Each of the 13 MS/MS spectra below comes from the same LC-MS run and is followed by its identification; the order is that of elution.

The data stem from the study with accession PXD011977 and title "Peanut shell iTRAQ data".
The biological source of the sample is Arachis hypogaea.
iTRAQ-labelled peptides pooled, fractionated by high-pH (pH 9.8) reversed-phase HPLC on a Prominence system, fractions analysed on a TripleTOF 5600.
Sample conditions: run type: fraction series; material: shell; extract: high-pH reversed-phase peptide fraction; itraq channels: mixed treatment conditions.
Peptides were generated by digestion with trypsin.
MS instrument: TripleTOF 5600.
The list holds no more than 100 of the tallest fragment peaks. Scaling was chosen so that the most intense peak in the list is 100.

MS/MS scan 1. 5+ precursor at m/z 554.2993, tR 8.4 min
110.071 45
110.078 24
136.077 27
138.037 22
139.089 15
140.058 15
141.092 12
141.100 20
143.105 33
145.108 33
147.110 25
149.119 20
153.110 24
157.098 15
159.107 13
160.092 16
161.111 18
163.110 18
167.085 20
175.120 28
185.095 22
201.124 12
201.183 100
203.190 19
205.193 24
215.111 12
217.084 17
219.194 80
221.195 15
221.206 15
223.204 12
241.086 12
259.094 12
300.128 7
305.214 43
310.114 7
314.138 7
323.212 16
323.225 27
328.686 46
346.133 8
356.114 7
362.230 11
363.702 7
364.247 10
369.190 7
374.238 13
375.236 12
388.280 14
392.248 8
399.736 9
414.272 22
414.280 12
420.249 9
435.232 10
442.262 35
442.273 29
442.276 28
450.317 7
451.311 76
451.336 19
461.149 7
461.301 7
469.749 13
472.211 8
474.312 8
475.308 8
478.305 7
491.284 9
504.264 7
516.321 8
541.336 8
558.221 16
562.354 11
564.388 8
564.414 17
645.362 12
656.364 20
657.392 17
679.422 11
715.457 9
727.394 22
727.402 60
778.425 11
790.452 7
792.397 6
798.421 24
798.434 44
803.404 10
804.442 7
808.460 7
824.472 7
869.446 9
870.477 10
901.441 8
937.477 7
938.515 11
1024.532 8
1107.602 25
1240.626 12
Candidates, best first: {"[+304.2054]-HVDAAASEEK[+304.2054]PSEEDLK[+304.2054]": 0.99}
Chemical formula: C98[13C]21H195N30[15N]3O41
Bonds covered: 11 of 16
Matched peaks:
451.311	y1
564.388	y2
679.422	y3
808.460	y4
1024.532	y6
442.273	b1
541.336	b2
656.364	b3
328.686	b3^2
727.402	b4
798.434	b5
435.232	b6^2
790.452	y4-H2O
504.264	y6-NH3^2
938.515	b7-H2O
469.749	b7-H2O^2
414.280	a1
461.149	int. SEED
110.071	imm. H

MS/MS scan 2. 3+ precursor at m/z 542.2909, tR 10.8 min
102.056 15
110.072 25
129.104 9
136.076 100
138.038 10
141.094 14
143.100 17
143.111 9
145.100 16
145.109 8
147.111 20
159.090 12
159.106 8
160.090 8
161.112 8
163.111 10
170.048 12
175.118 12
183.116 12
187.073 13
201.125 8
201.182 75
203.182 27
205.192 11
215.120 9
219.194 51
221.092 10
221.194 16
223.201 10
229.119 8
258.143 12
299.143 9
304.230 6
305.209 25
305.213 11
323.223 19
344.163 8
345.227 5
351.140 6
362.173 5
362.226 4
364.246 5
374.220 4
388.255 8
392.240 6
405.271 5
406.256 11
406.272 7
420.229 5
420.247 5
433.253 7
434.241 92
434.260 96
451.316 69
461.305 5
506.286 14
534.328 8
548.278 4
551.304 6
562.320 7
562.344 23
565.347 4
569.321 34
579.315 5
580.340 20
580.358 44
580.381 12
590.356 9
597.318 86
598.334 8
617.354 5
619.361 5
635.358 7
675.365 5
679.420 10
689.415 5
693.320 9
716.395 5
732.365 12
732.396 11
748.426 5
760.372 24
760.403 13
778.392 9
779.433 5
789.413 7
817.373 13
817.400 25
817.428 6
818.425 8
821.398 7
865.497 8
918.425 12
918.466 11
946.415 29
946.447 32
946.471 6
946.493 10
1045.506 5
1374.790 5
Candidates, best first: {"[+304.2054]-EYYGEVEK[+304.2054]": 0.99}
Chemical formula: C60[13C]14H113N15[15N]2O23
Bonds covered: 7 of 7
Matched peaks:
451.316	y1
580.358	y2
679.420	y3
865.497	y5
433.253	y5^2
434.260	b1
597.318	b2
760.372	b3
817.400	b4
946.447	b5
1045.506	b6
562.344	y2-H2O
579.315	b2-H2O
406.256	a1
569.321	a2
732.396	a3
136.076	imm. Y
305.213	whole tag

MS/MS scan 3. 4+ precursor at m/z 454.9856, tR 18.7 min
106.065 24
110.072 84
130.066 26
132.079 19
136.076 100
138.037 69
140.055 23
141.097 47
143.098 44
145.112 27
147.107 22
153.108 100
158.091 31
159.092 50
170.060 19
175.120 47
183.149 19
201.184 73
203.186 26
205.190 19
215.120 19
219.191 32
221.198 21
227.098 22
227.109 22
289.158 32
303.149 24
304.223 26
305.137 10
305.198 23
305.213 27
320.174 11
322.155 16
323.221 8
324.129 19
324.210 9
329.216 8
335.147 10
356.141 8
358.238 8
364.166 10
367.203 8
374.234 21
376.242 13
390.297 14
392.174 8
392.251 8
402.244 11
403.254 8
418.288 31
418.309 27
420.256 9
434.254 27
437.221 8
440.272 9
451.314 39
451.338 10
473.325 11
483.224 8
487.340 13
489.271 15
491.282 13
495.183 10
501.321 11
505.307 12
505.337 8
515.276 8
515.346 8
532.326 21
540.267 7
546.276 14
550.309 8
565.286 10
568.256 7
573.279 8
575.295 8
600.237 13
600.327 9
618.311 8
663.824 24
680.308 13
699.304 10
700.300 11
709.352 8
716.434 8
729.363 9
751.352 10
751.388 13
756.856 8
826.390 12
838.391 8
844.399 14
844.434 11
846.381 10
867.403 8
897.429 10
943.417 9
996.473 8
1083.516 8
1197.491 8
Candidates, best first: {"[+304.2054]-WYYRPEESIGGR": 0.99}
Chemical formula: C76[13C]7H121N22[15N]O23
Bonds covered: 7 of 11
Matched peaks:
175.120	y1
289.158	y3
402.244	y4
489.271	y5
618.311	y6
844.399	y8
663.824	y11^2
491.282	b1
158.091	y1-NH3
729.363	y7-H2O
826.390	y8-H2O
573.279	y10-H2O^2
136.076	imm. Y
159.092	imm. W

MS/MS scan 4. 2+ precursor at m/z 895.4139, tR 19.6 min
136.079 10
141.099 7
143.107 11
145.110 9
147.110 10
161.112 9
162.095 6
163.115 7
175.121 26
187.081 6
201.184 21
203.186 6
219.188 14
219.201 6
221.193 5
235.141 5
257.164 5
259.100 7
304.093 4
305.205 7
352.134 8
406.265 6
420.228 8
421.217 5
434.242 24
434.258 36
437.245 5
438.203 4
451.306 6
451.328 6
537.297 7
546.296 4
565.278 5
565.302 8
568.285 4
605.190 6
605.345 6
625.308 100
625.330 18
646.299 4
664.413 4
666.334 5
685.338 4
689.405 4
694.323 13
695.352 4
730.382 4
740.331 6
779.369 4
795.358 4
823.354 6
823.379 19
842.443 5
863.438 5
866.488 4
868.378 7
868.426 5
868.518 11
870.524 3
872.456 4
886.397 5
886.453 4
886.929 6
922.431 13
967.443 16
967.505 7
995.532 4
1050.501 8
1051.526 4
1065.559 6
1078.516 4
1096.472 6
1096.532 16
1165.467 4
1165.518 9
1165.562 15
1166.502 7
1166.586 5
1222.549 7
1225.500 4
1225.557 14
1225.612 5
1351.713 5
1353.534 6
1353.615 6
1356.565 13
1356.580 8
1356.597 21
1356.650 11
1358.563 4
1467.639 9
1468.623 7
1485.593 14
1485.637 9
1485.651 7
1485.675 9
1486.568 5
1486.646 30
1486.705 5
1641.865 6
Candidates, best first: {"[+304.2054]-EMEEVQDGMYVR": 0.99}
Chemical formula: C68[13C]7H120N19[15N]O26S2
Bonds covered: 10 of 11
Matched peaks:
175.121	y1
437.245	y3
568.285	y4
625.308	y5
740.331	y6
868.378	y7
967.443	y8
1225.557	y10
1356.597	y11
434.258	b1
565.302	b2
694.323	b3
823.379	b4
922.431	b5
1050.501	b6
1165.518	b7
1222.549	b8
1353.615	b9
257.164	y2-NH3
420.228	y3-NH3
1078.516	y9-H2O
406.265	a1
537.297	a2
666.334	a3
886.397	p-H2O^2
304.093	int. DGM
136.079	imm. Y

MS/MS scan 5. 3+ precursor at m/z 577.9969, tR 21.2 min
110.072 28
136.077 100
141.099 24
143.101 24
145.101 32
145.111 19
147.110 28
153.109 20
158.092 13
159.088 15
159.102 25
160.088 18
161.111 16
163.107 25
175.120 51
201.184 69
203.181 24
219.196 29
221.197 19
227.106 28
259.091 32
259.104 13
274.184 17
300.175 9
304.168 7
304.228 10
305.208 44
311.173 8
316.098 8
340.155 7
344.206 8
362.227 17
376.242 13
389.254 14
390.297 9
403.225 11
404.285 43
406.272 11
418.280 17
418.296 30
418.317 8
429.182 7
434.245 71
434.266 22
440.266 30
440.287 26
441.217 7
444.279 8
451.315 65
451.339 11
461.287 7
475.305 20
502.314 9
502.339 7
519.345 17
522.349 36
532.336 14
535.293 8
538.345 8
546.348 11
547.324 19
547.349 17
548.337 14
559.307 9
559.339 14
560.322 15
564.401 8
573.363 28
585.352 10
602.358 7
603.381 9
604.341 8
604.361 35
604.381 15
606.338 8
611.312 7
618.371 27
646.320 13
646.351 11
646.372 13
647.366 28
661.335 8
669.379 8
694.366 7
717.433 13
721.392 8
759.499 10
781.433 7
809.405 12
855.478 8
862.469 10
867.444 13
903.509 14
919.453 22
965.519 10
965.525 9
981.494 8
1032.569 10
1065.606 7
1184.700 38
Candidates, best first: {"[+304.2054]-LQGPEGSSVALTIR": 0.90}
Chemical formula: C68[13C]7H130N21[15N]O24
Bonds covered: 9 of 13
Matched peaks:
175.120	y1
389.254	y3
502.339	y4
573.363	y5
903.509	y9
1032.569	y10
418.296	b1
546.348	b2
603.381	b3
158.092	y1-NH3
390.297	a1

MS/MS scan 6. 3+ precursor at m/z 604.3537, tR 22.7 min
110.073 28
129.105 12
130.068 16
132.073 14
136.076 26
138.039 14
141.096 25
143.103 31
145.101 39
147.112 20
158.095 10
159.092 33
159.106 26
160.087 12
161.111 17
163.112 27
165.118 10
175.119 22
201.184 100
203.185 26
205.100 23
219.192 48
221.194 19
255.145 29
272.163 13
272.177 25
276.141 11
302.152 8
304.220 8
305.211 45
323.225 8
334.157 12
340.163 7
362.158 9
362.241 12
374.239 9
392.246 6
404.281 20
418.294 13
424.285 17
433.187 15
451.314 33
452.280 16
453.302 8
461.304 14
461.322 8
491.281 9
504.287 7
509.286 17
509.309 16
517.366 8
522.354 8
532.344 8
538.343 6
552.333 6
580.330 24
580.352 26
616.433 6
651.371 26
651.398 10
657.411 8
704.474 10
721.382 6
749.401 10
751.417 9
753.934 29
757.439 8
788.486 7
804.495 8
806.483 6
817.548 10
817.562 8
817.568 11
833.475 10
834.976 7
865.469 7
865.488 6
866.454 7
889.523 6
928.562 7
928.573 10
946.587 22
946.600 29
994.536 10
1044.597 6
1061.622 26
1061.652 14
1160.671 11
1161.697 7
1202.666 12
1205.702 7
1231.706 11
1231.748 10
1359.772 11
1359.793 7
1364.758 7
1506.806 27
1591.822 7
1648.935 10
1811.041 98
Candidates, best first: {"[+304.2054]-FGAAVDELK[+304.2054]PR": 0.99}
Chemical formula: C68[13C]14H135N21[15N]2O22
Bonds covered: 10 of 10
Matched peaks:
175.119	y1
272.177	y2
704.474	y3
817.562	y4
946.600	y5
1061.622	y6
1160.671	y7
1231.748	y8
1359.793	y10
452.280	b1
509.309	b2
580.330	b3
651.371	b4
865.469	b6
158.095	y1-NH3
255.145	y2-NH3
928.573	y5-H2O
1044.597	y6-NH3
424.285	a1
305.211	whole tag

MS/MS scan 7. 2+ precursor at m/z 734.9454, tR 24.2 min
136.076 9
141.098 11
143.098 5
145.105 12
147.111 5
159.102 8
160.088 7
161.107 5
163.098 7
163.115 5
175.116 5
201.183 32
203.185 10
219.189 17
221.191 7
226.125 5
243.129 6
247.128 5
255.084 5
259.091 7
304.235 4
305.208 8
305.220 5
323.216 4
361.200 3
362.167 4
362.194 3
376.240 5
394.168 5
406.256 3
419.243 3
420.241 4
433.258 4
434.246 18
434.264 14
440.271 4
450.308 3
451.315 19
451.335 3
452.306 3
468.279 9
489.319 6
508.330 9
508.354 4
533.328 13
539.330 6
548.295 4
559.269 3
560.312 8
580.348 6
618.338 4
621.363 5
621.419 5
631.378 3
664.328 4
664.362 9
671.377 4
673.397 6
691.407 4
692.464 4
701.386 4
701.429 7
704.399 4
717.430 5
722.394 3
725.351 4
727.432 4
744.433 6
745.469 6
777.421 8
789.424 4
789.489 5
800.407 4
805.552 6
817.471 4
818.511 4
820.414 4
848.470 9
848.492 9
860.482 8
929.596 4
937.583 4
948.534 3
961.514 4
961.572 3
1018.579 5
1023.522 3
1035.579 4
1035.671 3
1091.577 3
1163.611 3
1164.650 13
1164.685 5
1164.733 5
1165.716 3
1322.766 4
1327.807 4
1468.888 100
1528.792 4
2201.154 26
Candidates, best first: {"[+304.2054]-EVMLALGK[+304.2054]": 0.90}
Chemical formula: C52[13C]14H117N15[15N]2O17S
Bonds covered: 7 of 7
Matched peaks:
451.315	y1
508.330	y2
621.419	y3
692.464	y4
805.552	y5
1035.671	y7
533.328	b2
664.362	b3
848.492	b5
961.572	b6
1018.579	b7
406.256	a1

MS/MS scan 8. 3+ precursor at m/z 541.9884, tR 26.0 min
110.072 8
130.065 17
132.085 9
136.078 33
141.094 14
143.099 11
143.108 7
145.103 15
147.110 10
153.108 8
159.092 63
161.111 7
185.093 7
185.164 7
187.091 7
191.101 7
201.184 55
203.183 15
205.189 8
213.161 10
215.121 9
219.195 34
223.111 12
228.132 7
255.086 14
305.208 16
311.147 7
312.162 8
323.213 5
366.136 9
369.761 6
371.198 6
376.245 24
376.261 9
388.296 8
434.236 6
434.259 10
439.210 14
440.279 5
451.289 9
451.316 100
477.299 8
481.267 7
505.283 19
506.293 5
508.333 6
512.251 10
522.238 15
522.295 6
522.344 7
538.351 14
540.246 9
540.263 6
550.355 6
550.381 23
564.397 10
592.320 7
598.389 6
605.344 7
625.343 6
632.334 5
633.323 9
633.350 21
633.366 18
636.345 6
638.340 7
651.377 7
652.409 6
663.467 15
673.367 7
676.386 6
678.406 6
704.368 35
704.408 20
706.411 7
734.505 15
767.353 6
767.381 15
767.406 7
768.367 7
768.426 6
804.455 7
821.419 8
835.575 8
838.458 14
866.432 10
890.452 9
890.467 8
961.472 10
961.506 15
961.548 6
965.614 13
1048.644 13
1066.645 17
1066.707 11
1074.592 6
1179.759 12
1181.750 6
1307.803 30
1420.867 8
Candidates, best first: {"[+304.2054]-AEQAWALVK[+304.2054]": 0.99}
Chemical formula: C61[13C]14H122N18[15N]2O19
Bonds covered: 7 of 8
Matched peaks:
451.316	y1
550.381	y2
663.467	y3
734.505	y4
376.245	b1
505.283	b2
633.350	b3
890.467	b5
961.506	b6
1074.592	b7
477.299	a2
159.092	imm. W

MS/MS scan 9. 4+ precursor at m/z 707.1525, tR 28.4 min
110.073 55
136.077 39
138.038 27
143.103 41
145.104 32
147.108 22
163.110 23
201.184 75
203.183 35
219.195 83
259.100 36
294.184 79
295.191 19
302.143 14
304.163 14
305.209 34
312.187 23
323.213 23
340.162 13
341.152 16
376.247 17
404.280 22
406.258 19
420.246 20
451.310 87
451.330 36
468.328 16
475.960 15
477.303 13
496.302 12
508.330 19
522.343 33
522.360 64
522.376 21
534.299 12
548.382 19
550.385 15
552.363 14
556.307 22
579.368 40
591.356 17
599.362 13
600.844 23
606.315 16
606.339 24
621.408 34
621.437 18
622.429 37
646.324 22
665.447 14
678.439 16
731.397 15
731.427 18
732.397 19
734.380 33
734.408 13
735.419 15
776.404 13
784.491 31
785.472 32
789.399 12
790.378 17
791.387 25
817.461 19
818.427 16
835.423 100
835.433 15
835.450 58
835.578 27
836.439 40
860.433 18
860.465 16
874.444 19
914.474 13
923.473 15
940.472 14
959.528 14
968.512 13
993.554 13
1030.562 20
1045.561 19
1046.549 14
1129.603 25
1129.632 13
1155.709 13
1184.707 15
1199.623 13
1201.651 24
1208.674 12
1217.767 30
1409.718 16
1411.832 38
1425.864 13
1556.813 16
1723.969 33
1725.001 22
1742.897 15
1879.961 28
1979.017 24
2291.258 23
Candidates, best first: {"[+304.2054]-VK[+304.2054]VPNAHAIADAAVESEINLR": 0.90}
Chemical formula: C110[13C]14H209N35[15N]2O37
Bonds covered: 9 of 20
Matched peaks:
731.397	y6
860.433	y7
959.528	y8
1030.562	y9
404.280	b1
468.328	b3^2
1217.767	b6
1425.864	b8
475.960	b8^3
1725.001	b11
599.362	b12^3
508.330	b4-NH3^2
110.073	imm. H
305.209	whole tag

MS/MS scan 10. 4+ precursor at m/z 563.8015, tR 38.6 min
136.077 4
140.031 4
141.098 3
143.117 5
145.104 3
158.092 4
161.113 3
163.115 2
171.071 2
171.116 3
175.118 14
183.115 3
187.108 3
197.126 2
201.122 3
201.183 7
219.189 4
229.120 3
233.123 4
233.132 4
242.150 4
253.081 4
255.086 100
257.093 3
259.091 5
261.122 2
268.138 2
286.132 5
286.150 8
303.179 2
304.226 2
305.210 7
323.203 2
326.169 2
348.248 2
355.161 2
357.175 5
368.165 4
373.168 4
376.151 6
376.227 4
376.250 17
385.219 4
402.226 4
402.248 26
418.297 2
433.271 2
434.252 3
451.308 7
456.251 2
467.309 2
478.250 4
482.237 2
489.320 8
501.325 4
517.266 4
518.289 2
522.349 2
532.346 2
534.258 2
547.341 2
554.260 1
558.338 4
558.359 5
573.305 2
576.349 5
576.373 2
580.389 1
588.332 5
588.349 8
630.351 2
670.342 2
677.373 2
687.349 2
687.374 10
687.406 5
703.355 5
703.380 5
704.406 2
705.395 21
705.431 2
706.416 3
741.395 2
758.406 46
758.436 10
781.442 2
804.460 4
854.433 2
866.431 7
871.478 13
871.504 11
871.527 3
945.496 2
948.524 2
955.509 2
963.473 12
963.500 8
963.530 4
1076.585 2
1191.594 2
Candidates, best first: {"[+304.2054]-ALSEVSGIDLPYDSVGAVR": 0.99}
Chemical formula: C92[13C]7H162N25[15N]O33
Bonds covered: 12 of 18
Matched peaks:
175.118	y1
402.248	y4
588.349	y6
703.380	y7
866.431	y8
963.500	y9
1076.585	y10
1191.594	y11
376.250	b1
576.373	b3
705.395	b4
948.524	b7
158.092	y1-NH3
385.219	y4-NH3
945.496	y9-H2O
558.359	b3-H2O
687.406	b4-H2O
348.248	a1
326.169	int. DLP
376.151	int. PYD
136.077	imm. Y

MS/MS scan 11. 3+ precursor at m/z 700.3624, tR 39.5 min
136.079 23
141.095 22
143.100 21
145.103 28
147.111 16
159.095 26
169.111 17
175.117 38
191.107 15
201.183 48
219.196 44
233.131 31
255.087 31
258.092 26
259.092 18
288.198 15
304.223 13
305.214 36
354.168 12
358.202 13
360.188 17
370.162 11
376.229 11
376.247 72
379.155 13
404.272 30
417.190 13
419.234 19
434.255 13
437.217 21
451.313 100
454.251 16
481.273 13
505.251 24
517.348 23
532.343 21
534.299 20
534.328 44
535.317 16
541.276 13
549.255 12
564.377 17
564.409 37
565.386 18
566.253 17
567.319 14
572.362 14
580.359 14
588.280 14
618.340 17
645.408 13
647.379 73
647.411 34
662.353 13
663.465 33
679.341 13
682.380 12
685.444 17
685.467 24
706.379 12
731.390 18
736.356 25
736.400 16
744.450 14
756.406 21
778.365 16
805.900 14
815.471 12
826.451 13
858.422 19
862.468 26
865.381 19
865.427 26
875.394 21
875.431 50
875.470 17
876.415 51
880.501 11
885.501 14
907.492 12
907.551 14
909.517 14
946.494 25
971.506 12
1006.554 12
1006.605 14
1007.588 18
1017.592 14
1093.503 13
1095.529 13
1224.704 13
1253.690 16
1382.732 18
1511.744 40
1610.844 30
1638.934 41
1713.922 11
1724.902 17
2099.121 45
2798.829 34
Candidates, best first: {"[+304.2054]-ATGIPYVFAPC[+57.0215]IAVC[+57.0215]R": 0.99}
Chemical formula: C88[13C]7H151N24[15N]O24S2
Bonds covered: 10 of 15
Matched peaks:
175.117	y1
505.251	y4
618.340	y5
778.365	y6
875.431	y7
376.247	b1
534.328	b3
647.411	b4
744.450	b5
1006.605	b7
1224.704	b9
417.190	y3-NH3
588.280	y10-NH3^2
2099.121	p
136.079	imm. Y
305.214	whole tag

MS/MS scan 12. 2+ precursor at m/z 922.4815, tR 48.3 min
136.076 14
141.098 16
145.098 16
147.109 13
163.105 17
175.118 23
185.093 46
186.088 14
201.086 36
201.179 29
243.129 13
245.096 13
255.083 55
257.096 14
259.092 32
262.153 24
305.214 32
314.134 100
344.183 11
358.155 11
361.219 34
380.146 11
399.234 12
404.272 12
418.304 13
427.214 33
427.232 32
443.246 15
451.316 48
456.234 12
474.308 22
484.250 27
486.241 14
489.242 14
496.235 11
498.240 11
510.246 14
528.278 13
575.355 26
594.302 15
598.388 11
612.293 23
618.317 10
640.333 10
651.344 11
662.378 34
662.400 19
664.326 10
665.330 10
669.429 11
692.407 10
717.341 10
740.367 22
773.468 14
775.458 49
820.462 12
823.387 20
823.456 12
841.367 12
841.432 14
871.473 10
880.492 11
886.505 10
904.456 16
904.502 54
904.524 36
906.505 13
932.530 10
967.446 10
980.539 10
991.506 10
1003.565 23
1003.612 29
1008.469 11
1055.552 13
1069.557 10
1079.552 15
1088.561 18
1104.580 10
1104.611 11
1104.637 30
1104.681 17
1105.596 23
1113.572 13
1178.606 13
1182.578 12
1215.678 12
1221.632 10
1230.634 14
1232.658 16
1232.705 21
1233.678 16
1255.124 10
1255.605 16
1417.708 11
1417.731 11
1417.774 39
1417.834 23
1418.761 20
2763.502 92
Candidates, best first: {"[+42.0106]-AAELGQQTVELSTLVSR": 0.99}
Chemical formula: C78H134N22O29
Bonds covered: 14 of 16
Matched peaks:
175.118	y1
262.153	y2
361.219	y3
474.308	y4
575.355	y5
662.378	y6
775.458	y7
904.502	y8
1003.565	y9
1104.637	y10
1232.705	y11
1417.774	y13
185.093	b2
314.134	b3
427.214	b4
612.293	b6
740.367	b7
1182.578	b11
886.505	y8-H2O
1215.678	y11-NH3
823.387	b8-H2O
427.232	int. LGQQ
443.246	int. TVEL

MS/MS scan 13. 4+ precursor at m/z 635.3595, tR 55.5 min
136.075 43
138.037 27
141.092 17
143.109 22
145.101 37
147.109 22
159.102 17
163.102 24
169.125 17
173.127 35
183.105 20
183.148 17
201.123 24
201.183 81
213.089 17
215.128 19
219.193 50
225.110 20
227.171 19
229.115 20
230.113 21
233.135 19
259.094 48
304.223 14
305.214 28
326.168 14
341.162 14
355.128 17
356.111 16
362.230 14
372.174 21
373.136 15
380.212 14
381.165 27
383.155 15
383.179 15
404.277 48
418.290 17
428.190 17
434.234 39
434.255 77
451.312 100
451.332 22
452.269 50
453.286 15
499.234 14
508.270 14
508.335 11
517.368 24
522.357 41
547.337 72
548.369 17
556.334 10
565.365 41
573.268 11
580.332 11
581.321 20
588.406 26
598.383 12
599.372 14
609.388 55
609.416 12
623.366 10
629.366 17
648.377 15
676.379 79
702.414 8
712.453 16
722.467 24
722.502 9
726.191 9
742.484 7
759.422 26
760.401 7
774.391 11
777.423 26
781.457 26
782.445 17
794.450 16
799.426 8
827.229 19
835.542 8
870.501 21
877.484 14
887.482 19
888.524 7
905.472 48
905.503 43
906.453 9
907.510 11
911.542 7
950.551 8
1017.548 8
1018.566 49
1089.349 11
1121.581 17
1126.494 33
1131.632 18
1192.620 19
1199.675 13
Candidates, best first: {"[+304.2054]-ELETQLISLQEDLISAK[+304.2054]": 0.99}
Chemical formula: C98[13C]14H192N26[15N]2O37
Bonds covered: 11 of 16
Matched peaks:
451.312	y1
522.357	y2
609.388	y3
722.467	y4
835.542	y5
434.255	b1
547.337	b2
676.379	b3
777.423	b4
905.503	b5
1018.566	b6
759.422	b4-H2O
887.482	b5-H2O
648.377	a3
877.484	a5
373.136	int. QED
305.214	whole tag